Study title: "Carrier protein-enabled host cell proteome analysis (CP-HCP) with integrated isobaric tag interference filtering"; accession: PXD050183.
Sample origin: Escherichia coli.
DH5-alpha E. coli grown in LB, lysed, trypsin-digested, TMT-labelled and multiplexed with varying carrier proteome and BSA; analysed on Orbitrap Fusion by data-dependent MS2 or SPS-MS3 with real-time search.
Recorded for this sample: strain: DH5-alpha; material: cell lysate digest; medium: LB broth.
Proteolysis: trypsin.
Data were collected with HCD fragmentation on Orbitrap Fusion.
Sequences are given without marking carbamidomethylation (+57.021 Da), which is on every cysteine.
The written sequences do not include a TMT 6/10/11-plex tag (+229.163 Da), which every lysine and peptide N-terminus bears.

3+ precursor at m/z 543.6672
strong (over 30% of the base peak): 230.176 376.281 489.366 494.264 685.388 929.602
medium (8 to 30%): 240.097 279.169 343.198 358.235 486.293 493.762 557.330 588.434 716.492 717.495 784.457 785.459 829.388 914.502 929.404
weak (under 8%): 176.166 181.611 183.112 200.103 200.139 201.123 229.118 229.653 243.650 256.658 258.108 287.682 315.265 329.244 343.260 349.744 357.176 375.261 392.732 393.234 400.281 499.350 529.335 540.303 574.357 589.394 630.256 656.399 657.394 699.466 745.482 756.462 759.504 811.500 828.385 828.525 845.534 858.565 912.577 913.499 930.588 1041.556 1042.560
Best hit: QQAQVEQVLK
Estimated confidence: 0.99
Chemical formula: C66[13C]8H127N17[15N]2O21
Error: +8.3 ppm
Matched intensity: 46%
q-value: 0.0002
Species: Escherichia coli
Measured neutral mass: 1627.980 Da
Residues whose order the peaks leave open: none
Labelled peaks: 376.281 is y1, 489.366 is y2, 588.434 is y3, 716.492 is y4, 845.534 is y5, 358.235 is b1, 486.293 is b2, 557.330 is b3, 685.388 is b4, 784.457 is b5, 913.499 is b6, 1041.556 is b7, 699.466 is y4-NH3, 828.525 is y5-NH3, 540.303 is b3-NH3, 529.335 is a3, 657.394 is a4, 756.462 is a5, 200.103 is internal-QA, 201.123 is internal-VE-CO, 229.118 is internal-VE, 258.108 is internal-EQ